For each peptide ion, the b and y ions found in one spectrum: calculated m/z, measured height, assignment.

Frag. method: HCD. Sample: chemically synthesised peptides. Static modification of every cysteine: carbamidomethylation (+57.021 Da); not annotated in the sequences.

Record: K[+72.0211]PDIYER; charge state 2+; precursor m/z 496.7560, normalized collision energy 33
175.119, Intensität 3794 (y1)
298.176, Intensität 965 (b2)
304.162, Intensität 385 (y2)
396.698, Intensität 2878 (y6^2+)
413.203, Intensität 705 (b3)
467.225, Intensität 1710 (y3)
580.309, Intensität 3835 (y4)
695.336, Intensität 4328 (y5)
792.389, Intensität 9999 (y6)

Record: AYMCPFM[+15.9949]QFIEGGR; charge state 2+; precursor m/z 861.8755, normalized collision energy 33
175.119, Intensität 2861 (y1)
232.140, Intensität 739 (y2)
235.108, Intensität 9999 (b2)
289.162, Intensität 4052 (y3)
366.148, Intensität 2202 (b3)
418.204, Intensität 3091 (y4)
531.289, Intensität 2191 (y5)
599.290, Intensität 2732 (y10^2+)
678.357, Intensität 2583 (y6)
806.416, Intensität 2817 (y7)
953.451, Intensität 1835 (y8)
1100.519, Intensität 1360 (y9)
1197.572, Intensität 7738 (y10)

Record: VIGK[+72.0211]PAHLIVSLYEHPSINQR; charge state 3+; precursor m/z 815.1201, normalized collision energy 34
175.119, Intensität 4616 (y1)
213.160, Intensität 2663 (b2)
270.181, Intensität 429 (b3)
357.698, Intensität 317 (y6^2+)
417.220, Intensität 1050 (y3)
426.228, Intensität 912 (y7^2+)
470.297, Intensität 1027 (b4)
617.337, Intensität 601 (y5)
672.339, Intensität 473 (y11^2+)
714.389, Intensität 9999 (y6)
721.873, Intensität 775 (y12^2+)
778.415, Intensität 1000 (y13^2+)
834.957, Intensität 479 (y14^2+)
851.448, Intensität 3215 (y7)
888.530, Intensität 1105 (b8)
903.487, Intensität 495 (y15^2+)
980.491, Intensität 1850 (y8)
987.531, Intensität 2311 (y17^2+)
1001.614, Intensität 493 (b9)
1116.100, Intensität 981 (y19^2+)
1143.554, Intensität 2049 (y9)
1256.638, Intensität 892 (y10)
1343.670, Intensität 3122 (y11)
1442.739, Intensität 2118 (y12)
1555.823, Intensität 1285 (y13)
1592.905, Intensität 679 (b14)
1668.907, Intensität 500 (y14)

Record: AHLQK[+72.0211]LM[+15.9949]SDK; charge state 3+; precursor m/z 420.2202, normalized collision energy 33
147.113, Intensität 3073 (y1)
209.103, Intensität 9999 (b2)
262.140, Intensität 2607 (y2)
322.187, Intensität 7856 (b3)
325.685, Intensität 907 (b5^2+)
349.172, Intensität 5122 (y3)
405.207, Intensität 69 (y6^2+)
450.246, Intensität 5463 (b4)
496.207, Intensität 5620 (y4)
609.291, Intensität 2107 (y5)
650.362, Intensität 3720 (b5)
763.446, Intensität 555 (b6)
809.407, Intensität 450 (y6)

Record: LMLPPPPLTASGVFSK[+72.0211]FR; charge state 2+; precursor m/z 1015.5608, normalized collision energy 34
175.119, Intensität 1221 (y1)
245.132, Intensität 1827 (b2)
358.216, Intensität 312 (b3)
691.377, Intensität 841 (y12^2+)
739.904, Intensität 9999 (y13^2+)
756.404, Intensität 628 (y5)
788.430, Intensität 4851 (y14^2+)
836.956, Intensität 5649 (y15^2+)
912.494, Intensität 676 (y7)
999.526, Intensität 992 (y8)
1070.563, Intensität 1218 (y9)
1171.611, Intensität 1581 (y10)
1284.695, Intensität 410 (y11)
1381.747, Intensität 2352 (y12)
1478.800, Intensität 4765 (y13)
1575.853, Intensität 3278 (y14)
1672.906, Intensität 1561 (y15)

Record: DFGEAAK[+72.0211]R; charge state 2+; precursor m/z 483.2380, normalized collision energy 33
175.119, Intensität 2676 (y1)
263.103, Intensität 1926 (b2)
320.124, Intensität 875 (b3)
375.235, Intensität 546 (y2)
446.272, Intensität 1730 (y3)
517.309, Intensität 5107 (y4)
646.352, Intensität 1534 (y5)
703.373, Intensität 9999 (y6)

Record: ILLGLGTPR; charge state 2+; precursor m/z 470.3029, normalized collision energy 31
175.119, Intensität 1101 (y1)
227.175, Intensität 5898 (b2)
272.166, Intensität 821 (y5^2+)
272.172, Intensität 821 (y2)
340.259, Intensität 167 (b3)
373.219, Intensität 202 (y3)
397.281, Intensität 616 (b4)
413.761, Intensität 150 (y8^2+)
430.241, Intensität 2096 (y4)
543.325, Intensität 1258 (y5)
567.386, Intensität 21 (b6)
600.346, Intensität 7148 (y6)
713.430, Intensität 9999 (y7)
826.515, Intensität 1178 (y8)

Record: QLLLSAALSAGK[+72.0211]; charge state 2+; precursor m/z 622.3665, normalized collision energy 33
242.150, Intensität 9647 (b2)
276.155, Intensität 782 (y2)
347.193, Intensität 1849 (y3)
355.234, Intensität 1744 (b3)
689.383, Intensität 3816 (y7)
889.499, Intensität 9999 (y9)
1002.583, Intensität 5087 (y10)